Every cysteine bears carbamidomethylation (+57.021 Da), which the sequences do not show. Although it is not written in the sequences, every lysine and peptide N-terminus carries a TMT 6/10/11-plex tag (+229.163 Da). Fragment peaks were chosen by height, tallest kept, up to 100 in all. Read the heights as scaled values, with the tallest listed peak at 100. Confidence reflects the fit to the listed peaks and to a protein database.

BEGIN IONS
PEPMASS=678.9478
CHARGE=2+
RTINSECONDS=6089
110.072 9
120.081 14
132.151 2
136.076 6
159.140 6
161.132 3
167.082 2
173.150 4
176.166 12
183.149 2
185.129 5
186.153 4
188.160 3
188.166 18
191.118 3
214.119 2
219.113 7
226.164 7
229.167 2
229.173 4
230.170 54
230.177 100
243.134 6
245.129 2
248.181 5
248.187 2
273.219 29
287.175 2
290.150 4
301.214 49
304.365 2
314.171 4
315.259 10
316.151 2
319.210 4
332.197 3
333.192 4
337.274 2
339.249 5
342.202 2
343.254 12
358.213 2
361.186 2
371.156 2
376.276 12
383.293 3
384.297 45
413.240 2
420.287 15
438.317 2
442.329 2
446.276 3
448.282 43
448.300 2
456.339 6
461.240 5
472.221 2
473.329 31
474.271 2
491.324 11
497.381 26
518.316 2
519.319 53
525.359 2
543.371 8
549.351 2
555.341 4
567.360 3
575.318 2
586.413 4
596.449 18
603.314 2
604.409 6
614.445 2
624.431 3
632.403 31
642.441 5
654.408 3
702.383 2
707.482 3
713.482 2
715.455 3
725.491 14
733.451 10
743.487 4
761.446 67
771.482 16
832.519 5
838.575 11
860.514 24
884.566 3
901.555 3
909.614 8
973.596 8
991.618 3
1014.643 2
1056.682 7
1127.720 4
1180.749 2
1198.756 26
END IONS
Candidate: ILSVELPK
How sure: 90%
Other candidates: -
Mods: only the fixed ones | Elemental formula: C58[13C]8H115N11[15N]2O16 | Theoretical neutral mass: 1355.8794 Da | Precursor mass error: +1.2 ppm | Backbone bonds with an ion: 7 of 7 | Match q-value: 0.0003 | Precursor neutral mass: 1355.881 Da | Residues whose order the peaks leave open: none
Matched peaks:
tag ion: 230.170
y(2): 473.329
b(5): 771.482
b(1): 343.254
y(1): 376.276
a(1): 315.259
b(3): 543.371
b(2): 456.339
b(4): 642.441
a(5): 743.487
y(3): 586.413
b(6): 884.566
b(4)-H2O: 624.431
y(4): 715.455
y(6): 901.555
b(3)-H2O: 525.359
a(4): 614.445
y(7): 1014.643

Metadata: This sample is of Homo sapiens origin. Conditions of this sample: run type: fraction series; material: cells; fraction: 6. Peptides were produced with trypsin as the protease. Fragmentation by HCD; spectra measured on Q Exactive HF.